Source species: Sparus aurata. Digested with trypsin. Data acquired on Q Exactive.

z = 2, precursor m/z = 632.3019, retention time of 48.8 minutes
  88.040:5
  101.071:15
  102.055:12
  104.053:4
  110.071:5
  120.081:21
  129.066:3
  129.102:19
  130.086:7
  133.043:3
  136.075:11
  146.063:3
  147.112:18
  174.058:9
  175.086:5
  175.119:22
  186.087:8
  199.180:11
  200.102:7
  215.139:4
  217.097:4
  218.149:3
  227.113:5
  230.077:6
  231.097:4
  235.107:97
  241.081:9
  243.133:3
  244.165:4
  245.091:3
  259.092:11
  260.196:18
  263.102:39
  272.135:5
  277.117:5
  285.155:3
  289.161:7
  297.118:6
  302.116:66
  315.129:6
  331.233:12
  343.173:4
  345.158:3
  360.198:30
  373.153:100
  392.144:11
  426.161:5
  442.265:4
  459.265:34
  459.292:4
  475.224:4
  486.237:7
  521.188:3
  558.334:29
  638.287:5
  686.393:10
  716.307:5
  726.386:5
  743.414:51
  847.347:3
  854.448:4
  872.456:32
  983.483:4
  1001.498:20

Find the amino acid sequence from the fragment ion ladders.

Neutral precursor mass: 1262.589 Da, from m/z 632.3019 at charge 2+.

y series from the C-terminal end, starting value H2O + H+ (19.018):
y1 175.119: +156.101 = R
y2 289.161: +114.042 = N
y3 360.198: +71.037 = A
y4 459.265: +99.067 = V
y5 558.334: +99.069 = V
y6 686.393: +128.059 = Q
y7 743.414: +57.021 = G
y8 872.456: +129.042 = E
y9 1001.498: +129.042 = E
Beyond the last y ion, up to the whole peptide (MH+): 262.10 = a gap that may be D + F, or M + M (this step gives no order)

b-ion series, N-terminus onward, starting at 1.007 (a proton):
b2 263.102: +262.095 = a gap that may be D + F, or M + M (this step gives no order)
b3 392.144: +129.042 = E
b4 521.188: +129.044 = E

These singly charged ions give only part of the sequence: [gap 262.095]EEGQVVANR.

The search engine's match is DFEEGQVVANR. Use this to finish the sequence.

262.095: DF, 262.095 by calculation
The peptide's calculated mass is 1262.589 Da.

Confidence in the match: almost certain, 99%
Fragment assignments: a1 (88.04); imm Q (101.07); imm E (102.06); imm F (120.08); y1 (175.12); int. GQ (186.09); int. EE-CO (231.10); a2 (235.11); int. EE-H2O (241.08); b2-H2O (245.09); int. EE (259.09); b2 (263.10); y2-NH3 (272.14); int. FE (277.12); int. GQV (285.16); y2 (289.16); int. EGQ-H2O (297.12); int. EGQ (315.13); y3-NH3 (343.17); y3 (360.20); b3 (392.14); y4 (459.27); b4 (521.19); y5 (558.33); y6 (686.39); y7-NH3 (726.39); y7 (743.41); y8-H2O (854.45); y8 (872.46); y9-H2O (983.48); y9 (1001.50)